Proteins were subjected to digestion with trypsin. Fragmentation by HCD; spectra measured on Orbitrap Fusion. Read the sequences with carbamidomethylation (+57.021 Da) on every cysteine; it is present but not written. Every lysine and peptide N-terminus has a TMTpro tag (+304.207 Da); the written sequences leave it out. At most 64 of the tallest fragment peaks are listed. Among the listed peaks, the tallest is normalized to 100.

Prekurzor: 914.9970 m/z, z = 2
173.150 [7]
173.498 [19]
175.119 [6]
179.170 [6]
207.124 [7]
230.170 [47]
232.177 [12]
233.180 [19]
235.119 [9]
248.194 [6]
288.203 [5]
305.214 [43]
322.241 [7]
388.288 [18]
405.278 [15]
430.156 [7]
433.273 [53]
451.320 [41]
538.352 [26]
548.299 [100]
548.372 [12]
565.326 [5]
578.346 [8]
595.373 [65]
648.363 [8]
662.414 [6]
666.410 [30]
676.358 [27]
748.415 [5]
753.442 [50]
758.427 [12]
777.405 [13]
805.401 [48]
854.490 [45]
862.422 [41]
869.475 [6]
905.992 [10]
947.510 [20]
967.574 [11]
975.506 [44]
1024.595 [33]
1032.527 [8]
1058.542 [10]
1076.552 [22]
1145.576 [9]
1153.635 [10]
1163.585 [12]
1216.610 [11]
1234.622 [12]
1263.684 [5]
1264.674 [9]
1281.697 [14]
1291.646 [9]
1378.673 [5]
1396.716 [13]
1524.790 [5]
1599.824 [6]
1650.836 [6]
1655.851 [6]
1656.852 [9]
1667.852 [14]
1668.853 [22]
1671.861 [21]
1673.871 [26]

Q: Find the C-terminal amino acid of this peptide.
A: Lysine, i.e. K.

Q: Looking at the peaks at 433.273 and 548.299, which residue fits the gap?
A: The step is 115.026; aspartate (D) has residue mass 115.027 and matches it.

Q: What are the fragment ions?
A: 451.320 [y1] | 538.352 [y2] | 595.373 [y3] | 666.410 [y4] | 753.442 [y5] | 854.490 [y6] | 967.574 [y7] | 1024.595 [y8] | 1153.635 [y9] | 1281.697 [y10] | 1396.716 [y11] | 433.273 [b1] | 548.299 [b2] | 676.358 [b3] | 805.401 [b4] | 862.422 [b5] | 975.506 [b6] | 1076.552 [b7] | 1163.585 [b8] | 1234.622 [b9] | 1291.646 [b10] | 1378.673 [b11] | 578.346 [y3-17] | 1263.684 [y10-18] | 1264.674 [y10-17] | 1058.542 [b7-18] | 1145.576 [b8-18] | 1216.610 [b9-18] | 405.278 [a1] | 648.363 [a3] | 777.405 [a4] | 947.510 [a6] | 905.992 [p-18(2+)] | 430.156 [int DQEG] | 305.214 [cleaved tag]

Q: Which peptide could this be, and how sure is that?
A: QDQEGLTSAGSK
Confidence in the match: very high

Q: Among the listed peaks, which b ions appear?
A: b1, b2, b3, b4, b5, b6, b7, b8, b9, b10 and b11.